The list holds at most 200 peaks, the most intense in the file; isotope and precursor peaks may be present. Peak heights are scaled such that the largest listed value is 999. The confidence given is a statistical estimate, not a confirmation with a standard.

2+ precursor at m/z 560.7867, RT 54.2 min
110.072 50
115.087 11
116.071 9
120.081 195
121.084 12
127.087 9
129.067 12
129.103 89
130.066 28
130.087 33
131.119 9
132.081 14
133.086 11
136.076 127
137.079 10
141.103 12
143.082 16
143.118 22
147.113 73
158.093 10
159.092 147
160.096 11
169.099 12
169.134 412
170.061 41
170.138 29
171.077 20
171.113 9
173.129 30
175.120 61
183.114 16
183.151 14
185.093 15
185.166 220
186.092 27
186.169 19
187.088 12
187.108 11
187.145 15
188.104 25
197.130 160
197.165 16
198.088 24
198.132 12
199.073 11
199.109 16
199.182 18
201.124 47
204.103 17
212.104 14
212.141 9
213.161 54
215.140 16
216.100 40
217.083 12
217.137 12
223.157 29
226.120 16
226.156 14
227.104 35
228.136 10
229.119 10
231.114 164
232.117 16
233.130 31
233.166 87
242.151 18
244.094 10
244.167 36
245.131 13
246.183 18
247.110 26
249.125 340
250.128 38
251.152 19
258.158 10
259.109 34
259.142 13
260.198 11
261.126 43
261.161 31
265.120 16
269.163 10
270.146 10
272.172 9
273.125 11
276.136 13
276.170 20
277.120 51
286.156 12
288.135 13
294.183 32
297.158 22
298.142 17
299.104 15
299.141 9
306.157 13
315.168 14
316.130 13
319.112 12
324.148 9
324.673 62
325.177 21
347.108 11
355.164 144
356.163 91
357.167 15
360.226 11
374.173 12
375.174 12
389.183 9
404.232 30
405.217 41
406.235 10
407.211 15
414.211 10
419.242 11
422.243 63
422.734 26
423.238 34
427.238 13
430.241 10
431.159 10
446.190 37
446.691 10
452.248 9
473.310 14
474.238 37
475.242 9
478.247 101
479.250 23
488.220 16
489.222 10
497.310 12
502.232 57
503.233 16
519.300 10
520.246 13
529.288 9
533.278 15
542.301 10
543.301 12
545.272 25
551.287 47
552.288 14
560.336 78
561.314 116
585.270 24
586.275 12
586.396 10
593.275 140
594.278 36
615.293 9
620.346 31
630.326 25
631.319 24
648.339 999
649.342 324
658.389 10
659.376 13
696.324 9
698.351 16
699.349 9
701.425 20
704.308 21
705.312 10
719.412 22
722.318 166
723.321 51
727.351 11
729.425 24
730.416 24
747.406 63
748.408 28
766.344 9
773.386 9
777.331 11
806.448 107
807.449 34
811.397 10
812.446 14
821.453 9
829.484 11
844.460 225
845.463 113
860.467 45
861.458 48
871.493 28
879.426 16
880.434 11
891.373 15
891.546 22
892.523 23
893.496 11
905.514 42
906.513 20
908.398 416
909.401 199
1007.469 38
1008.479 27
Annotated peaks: 120.081 [imm(F)], 121.084 [imm(F) M+1], 129.103 [y1-H2O+], 130.087 [y1-NH3+], 147.113 [y1+], 249.125 [a2+], 250.128 [a2+ M+1], 259.109 [b2-H2O+], 277.120 [b2+], 294.183 [y2+], 324.673 [y5++], 325.177 [y5++ M+1], 355.164 [PEQ internal], 374.173 [b3+], 404.232 [y3-H2O+], 405.217 [y3-NH3+], 422.243 [y3+], 422.734 [y7++], 502.232 [PEQF internal], 503.233 [PEQF internal M+1], 533.278 [y4-H2O+], 551.287 [y4+], 552.288 [y4+ M+1], 630.326 [y5-H2O+], 631.319 [y5-NH3+], 648.339 [y5+], 649.342 [y5+ M+1], 698.351 [PVPEQF internal], 699.349 [PVPEQF internal M+1], 747.406 [y6+], 748.408 [y6+ M+1], 844.460 [y7+], 845.463 [y7+ M+1]
Interpretation: EFPVPEQFK (high, 99%)
Formula: C54H77N11O15
Theoretical neutral mass: 1119.5601 Da
Error: -1.1 ppm
Source protein: Adenylyl cyclase-associated protein (CAP2, A0A6J2DQX0)
Location: 472-480
Protein's organism: Zalophus californianus
Precursor neutral mass: 1119.559 Da
Stretches of unproven order: E1-F2
Likely co-fragmented peptide: LVWEDAMTR (2+, m/z 560.78): 175.120 [y1+], 213.161 [b2+], 276.170 [y2+], 407.211 [y3+], 478.247 [y4+], 593.275 [y5+], 722.318 [y6+], 908.398 [y7+], 1007.469 [y8+]

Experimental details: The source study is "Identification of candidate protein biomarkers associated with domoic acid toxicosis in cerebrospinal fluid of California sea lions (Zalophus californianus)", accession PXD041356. The sample is from Zalophus californianus. Enzyme used for proteolysis: trypsin. Spectra were acquired on Orbitrap Fusion Lumos.